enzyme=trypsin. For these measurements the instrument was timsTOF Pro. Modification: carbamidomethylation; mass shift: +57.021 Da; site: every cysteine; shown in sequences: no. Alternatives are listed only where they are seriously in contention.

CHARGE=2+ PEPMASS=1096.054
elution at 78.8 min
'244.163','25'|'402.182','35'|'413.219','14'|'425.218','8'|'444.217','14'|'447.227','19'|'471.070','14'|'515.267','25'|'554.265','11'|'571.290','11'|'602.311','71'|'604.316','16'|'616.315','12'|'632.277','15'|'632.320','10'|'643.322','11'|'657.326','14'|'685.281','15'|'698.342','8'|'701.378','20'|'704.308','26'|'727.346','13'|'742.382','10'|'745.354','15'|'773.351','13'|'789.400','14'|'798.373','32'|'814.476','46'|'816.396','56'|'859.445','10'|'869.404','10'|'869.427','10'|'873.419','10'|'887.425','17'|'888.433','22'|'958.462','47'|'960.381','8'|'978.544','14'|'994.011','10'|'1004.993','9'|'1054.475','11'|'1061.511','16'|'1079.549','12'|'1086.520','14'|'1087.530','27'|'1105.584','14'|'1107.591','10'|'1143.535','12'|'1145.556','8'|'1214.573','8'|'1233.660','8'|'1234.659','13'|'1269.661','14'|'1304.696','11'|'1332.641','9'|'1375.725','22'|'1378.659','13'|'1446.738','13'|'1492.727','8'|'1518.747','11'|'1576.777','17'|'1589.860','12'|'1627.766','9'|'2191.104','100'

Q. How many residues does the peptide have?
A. It contains 22 residues.

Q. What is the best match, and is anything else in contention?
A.
1. ALCGLTEAAAQGAYLVGVSDPK (confidence 99%)

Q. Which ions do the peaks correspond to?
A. 244.16 (y2), 602.31 (y6), 701.38 (y7), 814.48 (y8), 1105.58 (y11), 1233.66 (y12), 1304.70 (y13), 1375.73 (y14), 1446.74 (y15), 402.18 (b4), 515.27 (b5), 616.32 (b6), 745.35 (b7), 816.40 (b8), 887.43 (b9), 958.46 (b10), 1086.52 (b11), 1143.54 (b12), 1214.57 (b13), 727.35 (b7-H2O), 798.37 (b8-H2O), 869.43 (b9-H2O), 1087.53 (precursor-NH3 2+), 2191.10 (precursor)

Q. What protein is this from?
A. Talin 1 (tln1, A0A8C7W056, Oncorhynchus mykiss), residues 1465 to 1486; it is shared, with other genes numbering 3.